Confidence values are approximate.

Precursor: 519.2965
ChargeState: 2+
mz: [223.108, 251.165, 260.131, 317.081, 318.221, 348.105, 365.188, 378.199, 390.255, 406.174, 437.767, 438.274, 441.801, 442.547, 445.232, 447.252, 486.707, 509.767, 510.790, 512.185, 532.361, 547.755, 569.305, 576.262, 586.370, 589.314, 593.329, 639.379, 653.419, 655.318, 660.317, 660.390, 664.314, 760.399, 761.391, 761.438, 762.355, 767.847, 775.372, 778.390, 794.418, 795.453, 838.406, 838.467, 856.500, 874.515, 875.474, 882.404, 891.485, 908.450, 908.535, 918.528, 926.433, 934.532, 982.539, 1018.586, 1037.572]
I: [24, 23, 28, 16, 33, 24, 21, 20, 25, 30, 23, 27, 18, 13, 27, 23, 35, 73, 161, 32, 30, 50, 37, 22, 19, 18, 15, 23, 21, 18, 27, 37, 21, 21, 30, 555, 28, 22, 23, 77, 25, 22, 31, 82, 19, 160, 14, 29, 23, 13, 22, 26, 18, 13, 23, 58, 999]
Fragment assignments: b3+ (378.199) | y7++ (437.767) | parent-NH3++ (510.790) | y5+ (660.390) | y6+ (761.438) | b6-NH3+ (775.372) | y7-H2O+ (856.500) | y7+ (874.515) | b7+ (891.485)
Top hit: YLTEK[hydroxyisobutyryl]AVK
Estimated probability: 0.55
Also possible: YLTEKAVK[hydroxyisobutyryl], 0.30; something unlisted, 0.15
Protein match: Transmembrane protein 41B (Tmem41b, Q8K1A5)
Species: Mus musculus
Measured neutral mass: 1036.578 Da

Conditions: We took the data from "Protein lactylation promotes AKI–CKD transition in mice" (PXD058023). Taxon: Mus musculus. Recorded for this sample: material: kidney. Protease used: trypsin. The instrument used was timsTOF Pro. Peaks come from MaxQuant's processed lists, in which most multiply charged fragments are given as 1+.